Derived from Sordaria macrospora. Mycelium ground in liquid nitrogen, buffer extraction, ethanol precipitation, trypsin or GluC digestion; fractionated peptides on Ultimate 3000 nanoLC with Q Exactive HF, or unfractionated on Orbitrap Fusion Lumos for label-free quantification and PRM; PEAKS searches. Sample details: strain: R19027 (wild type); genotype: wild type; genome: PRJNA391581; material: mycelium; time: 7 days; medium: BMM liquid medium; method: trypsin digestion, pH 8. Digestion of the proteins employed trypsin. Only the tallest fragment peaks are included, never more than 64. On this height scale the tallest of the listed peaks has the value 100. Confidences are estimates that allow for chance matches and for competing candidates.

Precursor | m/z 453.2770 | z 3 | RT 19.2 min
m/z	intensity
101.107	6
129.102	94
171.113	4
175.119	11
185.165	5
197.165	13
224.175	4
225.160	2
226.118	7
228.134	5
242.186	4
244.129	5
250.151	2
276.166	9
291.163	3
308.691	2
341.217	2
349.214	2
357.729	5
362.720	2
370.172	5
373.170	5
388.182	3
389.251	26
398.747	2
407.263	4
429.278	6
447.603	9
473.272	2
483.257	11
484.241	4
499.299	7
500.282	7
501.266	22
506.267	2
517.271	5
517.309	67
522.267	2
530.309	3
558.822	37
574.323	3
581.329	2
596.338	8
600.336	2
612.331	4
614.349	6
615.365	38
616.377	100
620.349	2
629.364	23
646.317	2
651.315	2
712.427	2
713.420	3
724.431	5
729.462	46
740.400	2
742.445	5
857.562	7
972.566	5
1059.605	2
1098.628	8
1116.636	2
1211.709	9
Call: KLGSDKIVQITR, 99%
PTMs: none
Precursor mass error: +0.2 ppm
Intensity explained: 74%
Backbone bonds with an ion: 10 of 11
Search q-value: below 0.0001
From protein: Probable dipeptidyl-aminopeptidase B (SMACR_05958, A0A8S8ZUQ2)
Order taken from the database: S4-D5
Assigned peaks:
101.107	6	a1
129.102	94	n/a
171.113	4	internal LG
175.119	11	y1
185.165	5	n/a
197.165	13	n/a
224.175	4	b2-H2O
225.160	2	b2-NH3
226.118	7	n/a
228.134	5	internal VQ
242.186	4	b2
244.129	5	internal DK
250.151	2	y4-H2O²⁺
276.166	9	y2
291.163	3	n/a
308.691	2	y5²⁺
341.217	2	internal IVQ
349.214	2	n/a
357.729	5	n/a
362.720	2	b7-H2O²⁺
370.172	5	n/a
373.170	5	internal LGSD
388.182	3	internal GSDK
389.251	26	y3
398.747	2	n/a
407.263	4	n/a
429.278	6	y7²⁺
447.603	9	precursor-NH3³⁺
473.272	2	a5
483.257	11	b5-H2O
484.241	4	b5-NH3
499.299	7	y4-H2O
500.282	7	y4-NH3
501.266	22	b5
506.267	2	n/a
517.271	5	n/a
517.309	67	y4
522.267	2	n/a
530.309	3	y9²⁺
558.822	37	y10²⁺
574.323	3	n/a
581.329	2	n/a
596.338	8	n/a
600.336	2	n/a
612.331	4	b6-NH3
614.349	6	n/a
615.365	38	y11²⁺
616.377	100	y5
620.349	2	n/a
629.364	23	b6
646.317	2	n/a
651.315	2	n/a
712.427	2	y6-NH3
713.420	3	n/a
724.431	5	b7-H2O
729.462	46	y6
740.400	2	n/a
742.445	5	b7
857.562	7	y7
972.566	5	n/a
1059.605	2	y9
1098.628	8	y10-H2O
1116.636	2	y10
1211.709	9	y11-H2O